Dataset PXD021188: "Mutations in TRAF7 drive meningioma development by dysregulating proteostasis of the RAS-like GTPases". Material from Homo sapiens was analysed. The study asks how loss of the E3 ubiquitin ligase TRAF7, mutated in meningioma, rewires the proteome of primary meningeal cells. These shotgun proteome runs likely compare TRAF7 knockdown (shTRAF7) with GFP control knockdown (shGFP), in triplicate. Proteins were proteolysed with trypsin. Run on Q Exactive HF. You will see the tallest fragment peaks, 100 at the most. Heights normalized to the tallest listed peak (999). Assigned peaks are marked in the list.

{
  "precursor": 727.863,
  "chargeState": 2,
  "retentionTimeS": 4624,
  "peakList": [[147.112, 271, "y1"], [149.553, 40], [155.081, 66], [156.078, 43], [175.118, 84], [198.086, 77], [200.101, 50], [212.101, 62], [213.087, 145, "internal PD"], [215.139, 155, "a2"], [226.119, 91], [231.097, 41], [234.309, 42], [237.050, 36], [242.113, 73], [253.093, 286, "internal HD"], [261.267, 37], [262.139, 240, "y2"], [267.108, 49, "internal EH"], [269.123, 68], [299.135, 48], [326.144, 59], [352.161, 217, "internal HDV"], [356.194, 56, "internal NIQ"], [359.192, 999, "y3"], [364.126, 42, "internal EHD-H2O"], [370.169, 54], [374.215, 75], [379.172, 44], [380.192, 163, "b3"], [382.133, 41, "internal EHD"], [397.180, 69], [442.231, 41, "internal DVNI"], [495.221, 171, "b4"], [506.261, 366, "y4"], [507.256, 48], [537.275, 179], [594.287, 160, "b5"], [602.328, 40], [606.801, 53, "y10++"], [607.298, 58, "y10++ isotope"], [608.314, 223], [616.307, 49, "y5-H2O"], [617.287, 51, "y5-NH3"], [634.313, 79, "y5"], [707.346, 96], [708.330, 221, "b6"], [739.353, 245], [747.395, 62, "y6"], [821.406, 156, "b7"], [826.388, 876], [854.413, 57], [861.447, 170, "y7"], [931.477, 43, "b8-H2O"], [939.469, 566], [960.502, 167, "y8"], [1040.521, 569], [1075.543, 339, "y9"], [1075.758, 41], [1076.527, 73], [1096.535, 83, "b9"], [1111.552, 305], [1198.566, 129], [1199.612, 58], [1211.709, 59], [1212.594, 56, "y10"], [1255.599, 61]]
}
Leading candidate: LEHDVNIQFPDK
Chance of being right: 0.90
Mods: none
Elemental formula: C65H99N17O21
Calculated monoisotopic mass: 1453.7201 Da
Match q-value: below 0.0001
Source protein: Vigilin (HDLBP, Q00341)
Residues: 1080-1091
Species: Homo sapiens
Order not fixed by the main ion series: L1-E2